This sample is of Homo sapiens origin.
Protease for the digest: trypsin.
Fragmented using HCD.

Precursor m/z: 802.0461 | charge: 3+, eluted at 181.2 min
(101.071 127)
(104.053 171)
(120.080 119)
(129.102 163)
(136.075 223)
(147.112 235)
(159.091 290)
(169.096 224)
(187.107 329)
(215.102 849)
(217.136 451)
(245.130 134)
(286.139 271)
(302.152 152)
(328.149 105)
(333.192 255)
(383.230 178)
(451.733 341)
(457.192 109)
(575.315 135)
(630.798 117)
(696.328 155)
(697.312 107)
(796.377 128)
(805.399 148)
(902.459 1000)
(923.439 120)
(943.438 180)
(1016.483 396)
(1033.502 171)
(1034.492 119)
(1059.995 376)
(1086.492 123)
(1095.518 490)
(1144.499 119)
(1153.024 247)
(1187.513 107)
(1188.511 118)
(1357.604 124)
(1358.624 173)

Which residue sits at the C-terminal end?
The residue is lysine (K).

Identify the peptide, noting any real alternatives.
VDASGEDRLWGGQMPTEELWK
Confidence: confident

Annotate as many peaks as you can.
101.071 is imm(Q), 104.053 is imm(M), 129.102 is y1-H2O, 147.112 is y1, 159.091 is imm(W), 187.107 is a2, 215.102 is b2, 286.139 is b3, 328.149 is internal PTE, 333.192 is y2, 451.733 is y7^2, 457.192 is internal PTEE, 575.315 is y4, 796.377 is parent-NH3^3, 805.399 is y6, 902.459 is y7, 923.439 is y15^2, 943.438 is b9, 1016.483 is y17^2, 1033.502 is y8, 1059.995 is y18^2, 1086.492 is y19-H2O^2, 1095.518 is y19^2, 1144.499 is y20-NH3^2, 1153.024 is y20^2

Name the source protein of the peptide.
Insulin-like peptide INSL5 (INSL5, Q9Y5Q6), residues 85 to 105.

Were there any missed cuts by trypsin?
1 in total, after R8.